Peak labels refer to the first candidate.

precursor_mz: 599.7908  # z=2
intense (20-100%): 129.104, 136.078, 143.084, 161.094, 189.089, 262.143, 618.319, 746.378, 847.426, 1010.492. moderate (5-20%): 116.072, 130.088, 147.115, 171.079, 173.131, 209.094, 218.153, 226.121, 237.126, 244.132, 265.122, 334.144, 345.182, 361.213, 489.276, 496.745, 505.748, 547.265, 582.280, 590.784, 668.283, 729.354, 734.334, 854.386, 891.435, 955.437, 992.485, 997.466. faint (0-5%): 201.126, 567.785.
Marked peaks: 147.12 y1 +K, 262.14 y2 +D, 361.21 y3 +V, 489.28 y4 +Q, 618.32 y5 +E, 746.38 y6 +Q, 847.43 y7 +T, 1010.49 y8 +Y, 505.75 y8++, 189.09 b2 +ST, 129.10 y1-H2O, 130.09 y1-NH3, 244.13 y2-H2O, 729.35 y6-NH3, 992.49 y8-H2O, 496.75 y8-H2O++, 547.27 y9-H2O++, 171.08 b2-H2O, 334.14 b3-H2O, 161.09 a2, 590.78 precursor-H2O++, 237.13 internal-TY-CO, 265.12 internal-TY, 136.08 imm(Y)
Peptide matches:
* STYTQEQVDK: 99%
Mods: none; Theoretical neutral mass: 1197.5513 Da; Precursor error: +13.1 ppm; Share of listed intensity explained: 77%; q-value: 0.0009; From protein: Aldehyde-alcohol dehydrogenase (adhE, A0ABS7V234); Residues: 45-54

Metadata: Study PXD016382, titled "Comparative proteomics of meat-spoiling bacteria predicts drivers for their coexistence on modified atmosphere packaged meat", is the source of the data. Digestion was done with trypsin. For these measurements the instrument was Q Exactive HF-X and fragmentation was done by HCD.